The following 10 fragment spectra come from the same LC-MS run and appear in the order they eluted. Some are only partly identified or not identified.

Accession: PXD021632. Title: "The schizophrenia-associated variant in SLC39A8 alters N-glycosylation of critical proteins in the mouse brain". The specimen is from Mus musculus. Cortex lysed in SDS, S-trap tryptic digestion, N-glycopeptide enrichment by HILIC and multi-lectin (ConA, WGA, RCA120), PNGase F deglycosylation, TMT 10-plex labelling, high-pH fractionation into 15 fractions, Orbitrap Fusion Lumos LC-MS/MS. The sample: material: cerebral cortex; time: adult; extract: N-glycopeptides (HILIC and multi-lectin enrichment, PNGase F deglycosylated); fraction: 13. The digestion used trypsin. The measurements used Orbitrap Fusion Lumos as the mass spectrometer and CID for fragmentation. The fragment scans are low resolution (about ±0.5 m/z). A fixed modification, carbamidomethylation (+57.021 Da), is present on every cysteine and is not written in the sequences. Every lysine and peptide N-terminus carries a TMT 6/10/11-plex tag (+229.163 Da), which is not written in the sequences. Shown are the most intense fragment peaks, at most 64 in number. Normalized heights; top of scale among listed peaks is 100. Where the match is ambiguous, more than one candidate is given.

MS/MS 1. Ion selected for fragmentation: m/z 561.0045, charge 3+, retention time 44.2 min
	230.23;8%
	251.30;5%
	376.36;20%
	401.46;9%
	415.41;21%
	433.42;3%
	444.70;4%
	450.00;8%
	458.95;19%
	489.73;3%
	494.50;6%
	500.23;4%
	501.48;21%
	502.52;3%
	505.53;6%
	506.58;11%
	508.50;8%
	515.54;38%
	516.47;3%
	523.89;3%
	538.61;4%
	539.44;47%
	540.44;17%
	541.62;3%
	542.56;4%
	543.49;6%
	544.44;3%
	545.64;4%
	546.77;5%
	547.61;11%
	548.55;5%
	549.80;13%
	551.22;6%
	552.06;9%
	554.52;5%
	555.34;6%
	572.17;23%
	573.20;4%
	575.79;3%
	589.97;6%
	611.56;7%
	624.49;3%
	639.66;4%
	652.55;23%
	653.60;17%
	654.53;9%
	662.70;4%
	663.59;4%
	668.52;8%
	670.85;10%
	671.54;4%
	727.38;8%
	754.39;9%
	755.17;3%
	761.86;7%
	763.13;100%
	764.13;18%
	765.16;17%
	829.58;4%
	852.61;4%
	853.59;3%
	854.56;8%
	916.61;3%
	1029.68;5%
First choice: RN(deam)QSLSLLYK, probability 80%; else RNQ(deam)SLSLLYK, probability 15%
Same sequence; the site is what is uncertain.
Explained peaks for the first candidate: [(376.36, "y1"), (415.41, "b5^2+"), (450.00, "b6-H2O^2+"), (458.95, "b6^2+"), (501.48, "b2"), (502.52, "b2 iso1"), (506.58, "b7-H2O^2+"), (515.54, "b7^2+"), (539.44, "y2"), (540.44, "y2 iso1"), (572.17, "b8^2+"), (652.55, "y3"), (829.58, "b5"), (852.61, "y5"), (853.59, "y5 iso1"), (916.61, "b6"), (1029.68, "b7")]

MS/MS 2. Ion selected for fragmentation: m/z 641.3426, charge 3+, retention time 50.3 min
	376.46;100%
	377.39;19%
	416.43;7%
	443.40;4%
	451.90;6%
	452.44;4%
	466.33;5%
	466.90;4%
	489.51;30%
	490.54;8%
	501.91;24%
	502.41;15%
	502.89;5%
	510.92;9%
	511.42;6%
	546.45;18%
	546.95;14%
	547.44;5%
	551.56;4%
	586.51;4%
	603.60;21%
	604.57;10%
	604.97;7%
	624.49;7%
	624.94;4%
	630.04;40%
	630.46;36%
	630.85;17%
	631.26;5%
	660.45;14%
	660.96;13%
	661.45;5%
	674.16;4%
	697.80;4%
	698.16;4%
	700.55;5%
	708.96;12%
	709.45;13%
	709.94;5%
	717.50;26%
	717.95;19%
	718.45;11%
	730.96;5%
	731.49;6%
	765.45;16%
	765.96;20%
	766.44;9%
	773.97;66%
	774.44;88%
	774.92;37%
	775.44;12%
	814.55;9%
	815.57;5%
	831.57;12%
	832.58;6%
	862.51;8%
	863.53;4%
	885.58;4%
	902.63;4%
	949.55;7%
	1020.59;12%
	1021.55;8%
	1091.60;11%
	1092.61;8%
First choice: SLWN(deam)MSAANNNIK, probability 95%
Molecular formula: C78[13C]8H138N20[15N]2O25S; Mass error: -3.8 ppm; Order not shown by the fragments: S1-N4
Explained peaks: [(376.46, "y1"), (377.39, "y1 iso1"), (416.43, "y5^2+"), (451.90, "y6^2+"), (466.33, "b6-H2O^2+"), (489.51, "y2"), (490.54, "y2 iso1"), (501.91, "b7-H2O^2+"), (510.92, "b7^2+"), (546.45, "b8^2+"), (586.51, "y3-NH3"), (603.60, "y3 or b9^2+"), (660.45, "b10^2+"), (700.55, "y4-NH3"), (717.50, "y4"), (731.49, "b4"), (773.97, "b12^2+"), (814.55, "y5-NH3"), (815.57, "y5-NH3 iso1"), (831.57, "y5"), (832.58, "y5 iso1"), (862.51, "b5"), (863.53, "b5 iso1"), (885.58, "y6-NH3"), (902.63, "y6"), (949.55, "b6"), (1020.59, "b7"), (1021.55, "b7 iso1"), (1091.60, "b8"), (1092.61, "b8 iso1")]

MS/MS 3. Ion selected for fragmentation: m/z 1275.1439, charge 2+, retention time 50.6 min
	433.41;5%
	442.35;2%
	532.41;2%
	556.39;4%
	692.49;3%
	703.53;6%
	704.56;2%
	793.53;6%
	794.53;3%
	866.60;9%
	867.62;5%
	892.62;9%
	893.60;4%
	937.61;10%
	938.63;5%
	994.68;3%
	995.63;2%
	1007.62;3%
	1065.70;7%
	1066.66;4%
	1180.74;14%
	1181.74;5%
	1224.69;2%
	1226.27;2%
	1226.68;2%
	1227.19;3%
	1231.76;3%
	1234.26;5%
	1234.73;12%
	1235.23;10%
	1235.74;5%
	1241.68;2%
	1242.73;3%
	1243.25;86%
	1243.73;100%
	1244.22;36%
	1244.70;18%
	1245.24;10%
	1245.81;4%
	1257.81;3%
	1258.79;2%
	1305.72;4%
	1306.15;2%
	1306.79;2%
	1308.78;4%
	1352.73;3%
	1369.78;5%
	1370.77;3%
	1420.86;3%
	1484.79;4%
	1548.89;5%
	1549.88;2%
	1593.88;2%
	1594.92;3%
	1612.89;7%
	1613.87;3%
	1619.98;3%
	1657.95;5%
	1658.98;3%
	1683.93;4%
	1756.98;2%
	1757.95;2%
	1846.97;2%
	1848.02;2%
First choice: VINFYAGAN(deam)QSM(ox)N(deam)VTCVGK, probability 98%
Molecular formula: C105[13C]8H179N25[15N]2O35S2; Mass error: +1.0 ppm; Order not shown by the fragments: V1-I2, S11-M12, G18-K19
Explained peaks: [(433.41, "y2"), (442.35, "b2"), (532.41, "y3"), (556.39, "b3"), (692.49, "y4"), (703.53, "b4"), (704.56, "b4 iso1"), (793.53, "y5"), (794.53, "y5 iso1"), (866.60, "b5"), (867.62, "b5 iso1"), (892.62, "y6"), (893.60, "y6 iso1"), (937.61, "b6"), (938.63, "b6 iso1"), (994.68, "b7"), (995.63, "b7 iso1"), (1007.62, "y7"), (1065.70, "b8"), (1066.66, "b8 iso1"), (1180.74, "b9"), (1181.74, "b9 iso1"), (1224.69, "y9-NH3"), (1241.68, "y9"), (1308.78, "b10"), (1352.73, "y10-NH3"), (1369.78, "y10"), (1370.77, "y10 iso1"), (1484.79, "y11"), (1594.92, "y13-H2O"), (1612.89, "y13"), (1613.87, "y13 iso1"), (1657.95, "b13"), (1658.98, "b13 iso1"), (1683.93, "y14"), (1756.98, "b14"), (1757.95, "b14 iso1"), (1846.97, "y15"), (1848.02, "y15 iso1")]

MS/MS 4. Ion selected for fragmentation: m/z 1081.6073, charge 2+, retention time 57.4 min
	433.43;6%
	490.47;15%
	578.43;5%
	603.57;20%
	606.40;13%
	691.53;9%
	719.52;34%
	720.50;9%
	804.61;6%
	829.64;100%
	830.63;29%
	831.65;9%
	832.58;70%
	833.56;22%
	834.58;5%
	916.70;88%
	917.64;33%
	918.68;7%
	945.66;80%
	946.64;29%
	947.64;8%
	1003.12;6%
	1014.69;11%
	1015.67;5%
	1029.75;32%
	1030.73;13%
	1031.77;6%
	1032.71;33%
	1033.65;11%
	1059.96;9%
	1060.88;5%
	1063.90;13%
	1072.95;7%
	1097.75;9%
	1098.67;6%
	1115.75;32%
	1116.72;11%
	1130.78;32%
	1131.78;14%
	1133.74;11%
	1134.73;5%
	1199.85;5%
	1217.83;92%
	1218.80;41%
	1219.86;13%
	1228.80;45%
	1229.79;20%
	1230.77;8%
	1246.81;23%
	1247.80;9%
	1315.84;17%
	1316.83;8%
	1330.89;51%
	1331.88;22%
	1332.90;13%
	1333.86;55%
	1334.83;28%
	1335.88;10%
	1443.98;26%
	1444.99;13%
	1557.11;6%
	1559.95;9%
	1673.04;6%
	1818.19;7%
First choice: N(deam)CTLLLSTLSPELGGK, probability 98%
Molecular formula: C89[13C]8H166N20[15N]2O30S; Mass error: -3.2 ppm; Order not shown by the fragments: C2-T3, P11-E12, G15-K16
Explained peaks: [(433.43, "y2"), (490.47, "y3"), (578.43, "a3"), (603.57, "y4"), (606.40, "b3"), (691.53, "a4"), (719.52, "b4"), (720.50, "b4 iso1"), (804.61, "a5"), (829.64, "y6"), (830.63, "y6 iso1"), (832.58, "b5"), (833.56, "b5 iso1"), (916.70, "y7"), (917.64, "y7 iso1"), (945.66, "b6"), (946.64, "b6 iso1"), (1014.69, "b7-H2O"), (1029.75, "y8"), (1030.73, "y8 iso1"), (1032.71, "b7"), (1033.65, "b7 iso1"), (1072.95, "precursor-H2O^2+"), (1115.75, "b8-H2O"), (1130.78, "y9"), (1131.78, "y9 iso1"), (1133.74, "b8"), (1134.73, "b8 iso1"), (1199.85, "y10-H2O"), (1217.83, "y10"), (1218.80, "y10 iso1"), (1228.80, "b9-H2O"), (1246.81, "b9"), (1247.80, "b9 iso1"), (1315.84, "b10-H2O"), (1330.89, "y11"), (1331.88, "y11 iso1"), (1333.86, "b10"), (1334.83, "b10 iso1"), (1443.98, "y12"), (1444.99, "y12 iso1"), (1557.11, "y13"), (1559.95, "b12"), (1673.04, "b13"), (1818.19, "y15")]

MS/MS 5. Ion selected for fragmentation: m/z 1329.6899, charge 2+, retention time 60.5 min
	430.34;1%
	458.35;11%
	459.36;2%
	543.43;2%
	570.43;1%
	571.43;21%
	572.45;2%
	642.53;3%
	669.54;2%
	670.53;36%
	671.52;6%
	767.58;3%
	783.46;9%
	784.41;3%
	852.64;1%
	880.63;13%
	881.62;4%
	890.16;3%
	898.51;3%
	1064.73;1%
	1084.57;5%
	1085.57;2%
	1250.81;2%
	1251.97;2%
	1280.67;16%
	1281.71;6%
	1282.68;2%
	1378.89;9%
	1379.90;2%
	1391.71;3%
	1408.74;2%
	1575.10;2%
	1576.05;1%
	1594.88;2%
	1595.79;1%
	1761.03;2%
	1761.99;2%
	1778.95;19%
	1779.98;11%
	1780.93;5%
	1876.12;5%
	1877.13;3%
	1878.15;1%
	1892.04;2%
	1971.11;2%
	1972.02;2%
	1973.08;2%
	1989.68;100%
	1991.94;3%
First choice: VELVPLPSWQPVGEN(deam)FTLSCR, probability 98%
Molecular formula: C118[13C]4H189N28[15N]O35S; Mass error: -2.8 ppm; Order not shown by the fragments: V1-E2, P7-S8, P11-V12, G13-E14, F16-R21
Explained peaks: [(430.34, "a2"), (458.35, "b2"), (459.36, "b2 iso1"), (543.43, "a3"), (571.43, "b3"), (572.45, "b3 iso1"), (642.53, "a4"), (670.53, "b4"), (671.52, "b4 iso1"), (767.58, "b5"), (783.46, "y6"), (784.41, "y6 iso1"), (880.63, "b6"), (881.62, "b6 iso1"), (890.16, "y15^2+"), (898.51, "y7"), (1064.73, "b8"), (1084.57, "y9"), (1085.57, "y9 iso1"), (1250.81, "b9"), (1251.97, "b9 iso1"), (1280.67, "y11"), (1281.71, "y11 iso1"), (1378.89, "b10"), (1379.90, "b10 iso1"), (1391.71, "y12-NH3"), (1408.74, "y12"), (1575.10, "b12"), (1576.05, "b12 iso1"), (1594.88, "y13"), (1595.79, "y13 iso1"), (1761.03, "b14"), (1761.99, "b14 iso1"), (1778.95, "y15"), (1779.98, "y15 iso1"), (1876.12, "b15"), (1877.13, "b15 iso1")]

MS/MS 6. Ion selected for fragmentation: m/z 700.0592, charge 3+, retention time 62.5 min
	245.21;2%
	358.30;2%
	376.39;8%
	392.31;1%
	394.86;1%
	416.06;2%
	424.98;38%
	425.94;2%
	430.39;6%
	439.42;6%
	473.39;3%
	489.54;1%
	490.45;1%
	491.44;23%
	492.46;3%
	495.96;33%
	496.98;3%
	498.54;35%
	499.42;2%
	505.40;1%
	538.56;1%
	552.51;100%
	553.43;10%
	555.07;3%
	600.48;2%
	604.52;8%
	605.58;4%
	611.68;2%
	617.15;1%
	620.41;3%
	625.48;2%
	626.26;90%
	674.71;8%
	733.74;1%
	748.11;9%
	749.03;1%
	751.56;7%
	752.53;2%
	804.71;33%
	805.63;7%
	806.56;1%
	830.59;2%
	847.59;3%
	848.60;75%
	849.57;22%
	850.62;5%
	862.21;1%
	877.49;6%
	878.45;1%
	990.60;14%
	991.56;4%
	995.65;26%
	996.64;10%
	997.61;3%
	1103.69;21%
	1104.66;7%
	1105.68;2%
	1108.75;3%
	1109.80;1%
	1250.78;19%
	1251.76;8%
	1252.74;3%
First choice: MTQESALIFPFLN(deam)K, probability 98%
Molecular formula: C92[13C]8H158N18[15N]2O26S; Mass error: -1.3 ppm; Order not shown by the fragments: M1-A6
Explained peaks: [(358.30, "y1-H2O"), (376.39, "y1"), (424.98, "y5^2+"), (473.39, "y2-H2O"), (491.44, "y2"), (492.46, "y2 iso1"), (495.96, "b7^2+"), (498.54, "y6^2+"), (552.51, "b8^2+"), (555.07, "y7^2+"), (604.52, "y3"), (605.58, "y3 iso1"), (626.26, "b9^2+"), (674.71, "b10^2+"), (748.11, "b11^2+"), (751.56, "y4"), (752.53, "y4 iso1"), (804.71, "b12^2+"), (830.59, "y5-H2O"), (848.60, "y5"), (877.49, "b6"), (878.45, "b6 iso1"), (990.60, "b7"), (991.56, "b7 iso1"), (995.65, "y6"), (996.64, "y6 iso1"), (1103.69, "b8"), (1104.66, "b8 iso1"), (1108.75, "y7"), (1109.80, "y7 iso1"), (1250.78, "b9"), (1251.76, "b9 iso1")]

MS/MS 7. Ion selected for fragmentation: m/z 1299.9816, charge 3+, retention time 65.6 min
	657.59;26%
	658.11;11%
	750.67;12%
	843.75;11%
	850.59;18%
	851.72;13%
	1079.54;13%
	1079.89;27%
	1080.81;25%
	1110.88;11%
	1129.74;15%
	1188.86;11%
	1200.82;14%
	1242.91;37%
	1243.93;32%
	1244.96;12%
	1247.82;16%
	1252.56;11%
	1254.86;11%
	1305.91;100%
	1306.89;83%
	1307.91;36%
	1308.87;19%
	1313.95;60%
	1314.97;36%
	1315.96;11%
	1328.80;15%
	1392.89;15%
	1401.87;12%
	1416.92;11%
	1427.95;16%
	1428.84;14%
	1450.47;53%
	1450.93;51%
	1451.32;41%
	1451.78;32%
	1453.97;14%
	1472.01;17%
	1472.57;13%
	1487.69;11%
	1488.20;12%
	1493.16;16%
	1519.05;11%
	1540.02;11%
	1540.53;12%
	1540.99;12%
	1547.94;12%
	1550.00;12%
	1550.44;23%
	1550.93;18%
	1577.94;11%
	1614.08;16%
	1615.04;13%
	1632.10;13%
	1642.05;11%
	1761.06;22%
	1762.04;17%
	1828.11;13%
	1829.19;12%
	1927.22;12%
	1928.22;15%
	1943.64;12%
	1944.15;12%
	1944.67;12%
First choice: QSIVN(deam)ATANLGQSVTLVCDADGFPEPTMSWTK via the M+1 peak, probability 55%; else QSIVN(deam)ATANLGQ(deam)SVTLVCDADGFPEPTMSWTK, probability 5%; else something unlisted, probability 40%
A deamidated peptide is hard to tell from a heavier isotope of the unmodified one.
Explained peaks for the first candidate: [(657.59, "b4"), (750.67, "y4"), (843.75, "b6"), (1079.89, "y7"), (1129.74, "b9"), (1242.91, "b10"), (1243.93, "b10 iso1"), (1305.91, "y9"), (1306.89, "y9 iso1"), (1427.95, "b12"), (1428.84, "b12 iso1"), (1519.05, "y26-H2O^2+"), (1614.08, "b14"), (1615.04, "b14 iso1"), (1828.11, "b16"), (1829.19, "b16 iso1"), (1927.22, "b17"), (1928.22, "b17 iso1")]

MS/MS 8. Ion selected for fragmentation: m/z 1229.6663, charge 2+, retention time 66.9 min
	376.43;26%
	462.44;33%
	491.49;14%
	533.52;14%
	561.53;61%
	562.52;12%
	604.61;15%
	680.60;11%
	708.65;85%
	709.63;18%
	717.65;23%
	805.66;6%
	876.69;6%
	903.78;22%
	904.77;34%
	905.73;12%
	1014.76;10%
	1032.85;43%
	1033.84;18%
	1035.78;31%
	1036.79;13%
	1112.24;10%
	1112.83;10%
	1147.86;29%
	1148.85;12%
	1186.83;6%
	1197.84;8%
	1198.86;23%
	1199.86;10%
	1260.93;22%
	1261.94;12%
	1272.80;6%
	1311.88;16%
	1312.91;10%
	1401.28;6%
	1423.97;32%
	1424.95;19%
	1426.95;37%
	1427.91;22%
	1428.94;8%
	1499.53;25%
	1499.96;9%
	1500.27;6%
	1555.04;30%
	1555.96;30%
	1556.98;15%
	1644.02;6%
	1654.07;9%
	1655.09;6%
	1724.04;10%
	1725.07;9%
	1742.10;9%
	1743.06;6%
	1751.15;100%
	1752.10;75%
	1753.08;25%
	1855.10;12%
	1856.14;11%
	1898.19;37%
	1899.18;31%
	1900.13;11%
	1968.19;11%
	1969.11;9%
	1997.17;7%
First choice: TMVFPVMYLN(deam)ESVLIDK, probability 99%
Molecular formula: C108[13C]8H186N20[15N]2O31S2; Mass error: -5.1 ppm; Order not shown by the fragments: T1-M2, S12-V13
Explained peaks: [(376.43, "y1"), (462.44, "b2"), (491.49, "y2"), (533.52, "a3"), (561.53, "b3"), (562.52, "b3 iso1"), (604.61, "y3"), (680.60, "a4"), (708.65, "b4"), (709.63, "b4 iso1"), (717.65, "y4"), (805.66, "b5"), (876.69, "a6"), (903.78, "y6"), (904.77, "b6"), (905.73, "b6 iso1"), (1014.76, "y7-H2O"), (1032.85, "y7"), (1033.84, "y7 iso1"), (1035.78, "b7"), (1036.79, "b7 iso1"), (1147.86, "y8"), (1148.85, "y8 iso1"), (1198.86, "b8"), (1199.86, "b8 iso1"), (1260.93, "y9"), (1261.94, "y9 iso1"), (1311.88, "b9"), (1312.91, "b9 iso1"), (1423.97, "y10"), (1424.95, "y10 iso1"), (1426.95, "b10"), (1427.91, "b10 iso1"), (1555.04, "y11"), (1654.07, "y12"), (1655.09, "y12 iso1"), (1724.04, "b13-H2O"), (1742.10, "b13"), (1743.06, "b13 iso1"), (1751.15, "y13"), (1752.10, "y13 iso1"), (1855.10, "b14"), (1856.14, "b14 iso1"), (1898.19, "y14"), (1899.18, "y14 iso1"), (1968.19, "b15"), (1969.11, "b15 iso1"), (1997.17, "y15")]

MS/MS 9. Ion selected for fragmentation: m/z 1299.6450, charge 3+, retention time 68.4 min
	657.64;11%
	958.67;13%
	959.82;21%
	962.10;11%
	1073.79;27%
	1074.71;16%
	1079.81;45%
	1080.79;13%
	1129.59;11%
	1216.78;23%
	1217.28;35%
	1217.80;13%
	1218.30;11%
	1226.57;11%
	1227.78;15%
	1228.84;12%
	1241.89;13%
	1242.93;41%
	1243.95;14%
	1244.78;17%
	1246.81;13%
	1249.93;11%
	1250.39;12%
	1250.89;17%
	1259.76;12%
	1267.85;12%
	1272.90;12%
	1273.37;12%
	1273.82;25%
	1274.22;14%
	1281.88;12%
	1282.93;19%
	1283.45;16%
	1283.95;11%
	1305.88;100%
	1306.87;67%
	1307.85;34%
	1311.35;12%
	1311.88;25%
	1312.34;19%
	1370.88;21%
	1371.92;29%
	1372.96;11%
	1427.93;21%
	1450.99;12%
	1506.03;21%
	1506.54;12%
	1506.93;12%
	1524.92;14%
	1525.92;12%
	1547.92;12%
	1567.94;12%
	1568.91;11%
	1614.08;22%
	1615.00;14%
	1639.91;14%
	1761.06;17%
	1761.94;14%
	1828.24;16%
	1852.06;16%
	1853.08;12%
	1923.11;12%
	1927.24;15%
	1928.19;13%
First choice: QSIVNATAN(deam)LGQSVTLVCDADGFPEPTMSWTK, probability 25%; else QSIVN(deam)ATANLGQSVTLVCDADGFPEPTMSWTK, probability 20%; else something unlisted, probability 55%
Same sequence; the site is what is uncertain.
Explained peaks for the first candidate: [(657.64, "b4"), (1079.81, "y7"), (1080.79, "y7 iso1"), (1242.93, "b10"), (1243.95, "b10 iso1"), (1281.88, "b11-H2O"), (1305.88, "y9"), (1306.87, "y9 iso1"), (1427.93, "b12"), (1614.08, "b14"), (1615.00, "b14 iso1"), (1828.24, "b16"), (1927.24, "b17"), (1928.19, "b17 iso1")]

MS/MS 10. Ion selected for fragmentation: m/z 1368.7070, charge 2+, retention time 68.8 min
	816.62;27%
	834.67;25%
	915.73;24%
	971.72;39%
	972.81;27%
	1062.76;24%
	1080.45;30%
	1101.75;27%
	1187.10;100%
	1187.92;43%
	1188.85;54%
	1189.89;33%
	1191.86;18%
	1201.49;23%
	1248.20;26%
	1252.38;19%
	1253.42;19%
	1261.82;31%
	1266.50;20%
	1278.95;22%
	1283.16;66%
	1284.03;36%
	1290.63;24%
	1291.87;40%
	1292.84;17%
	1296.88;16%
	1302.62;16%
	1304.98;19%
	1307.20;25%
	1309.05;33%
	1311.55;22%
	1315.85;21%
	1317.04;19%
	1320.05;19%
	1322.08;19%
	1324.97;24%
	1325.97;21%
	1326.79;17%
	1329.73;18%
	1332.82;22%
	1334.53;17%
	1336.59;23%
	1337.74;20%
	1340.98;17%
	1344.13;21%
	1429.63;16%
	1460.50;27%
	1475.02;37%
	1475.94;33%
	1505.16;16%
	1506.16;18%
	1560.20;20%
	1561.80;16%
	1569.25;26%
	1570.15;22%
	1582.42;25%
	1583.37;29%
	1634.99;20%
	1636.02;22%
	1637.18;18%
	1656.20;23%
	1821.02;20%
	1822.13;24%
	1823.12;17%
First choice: CLIAEVWCPVTDLDSIQFALR via the M+1 peak, probability 70%; else something unlisted, probability 30%
Explained peaks: [(816.62, "b5"), (834.67, "y7"), (915.73, "b6"), (1062.76, "y9"), (1101.75, "b7"), (1261.82, "b8"), (1278.95, "y11"), (1475.02, "y13"), (1475.94, "y13 iso1"), (1634.99, "y14"), (1636.02, "y14 iso1"), (1821.02, "y15"), (1822.13, "y15 iso1")]